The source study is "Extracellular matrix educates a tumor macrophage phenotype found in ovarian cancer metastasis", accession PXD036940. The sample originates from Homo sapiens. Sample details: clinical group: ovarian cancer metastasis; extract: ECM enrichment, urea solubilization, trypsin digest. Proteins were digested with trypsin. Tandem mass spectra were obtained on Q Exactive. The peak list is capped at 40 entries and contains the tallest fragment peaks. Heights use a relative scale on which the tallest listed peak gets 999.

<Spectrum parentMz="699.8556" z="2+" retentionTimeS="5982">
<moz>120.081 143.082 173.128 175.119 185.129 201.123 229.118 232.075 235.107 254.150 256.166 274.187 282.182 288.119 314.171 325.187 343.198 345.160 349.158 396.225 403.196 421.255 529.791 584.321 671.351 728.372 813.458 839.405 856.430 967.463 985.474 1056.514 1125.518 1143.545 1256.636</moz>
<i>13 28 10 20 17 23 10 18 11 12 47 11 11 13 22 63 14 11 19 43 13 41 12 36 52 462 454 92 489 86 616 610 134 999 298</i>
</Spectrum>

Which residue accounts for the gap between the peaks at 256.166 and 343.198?
For a gap of 87.032, the match is serine (S), with residue mass 87.032.

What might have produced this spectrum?
[+43.0058]-VLSAEQGSYFVR
ID confidence: probable
Alternatives: none

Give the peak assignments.
F immonium at 120.081; b_1 at 143.082; int(LS-28) at 173.128; y_1 at 175.119; int(LS) at 201.123; b_2 at 256.166; y_2 at 274.187; int(SAE) at 288.119; b_3-18 at 325.187; b_3 at 343.198; b_4-18 at 396.225; y_3 at 421.255; y_4 at 584.321; y_5 at 671.351; y_7-17 at 839.405; y_7 at 856.430; y_8-18 at 967.463; y_8 at 985.474; y_9 at 1056.514; b_10 at 1125.518; y_10 at 1143.545; y_11 at 1256.636

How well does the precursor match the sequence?
m/z (calc) = 699.8542; error = +1.9 ppm.

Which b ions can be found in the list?
b1, b2, b3 and b10.

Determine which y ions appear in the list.
y1, y2, y3, y4, y5, y7, y8, y9, y10 and y11.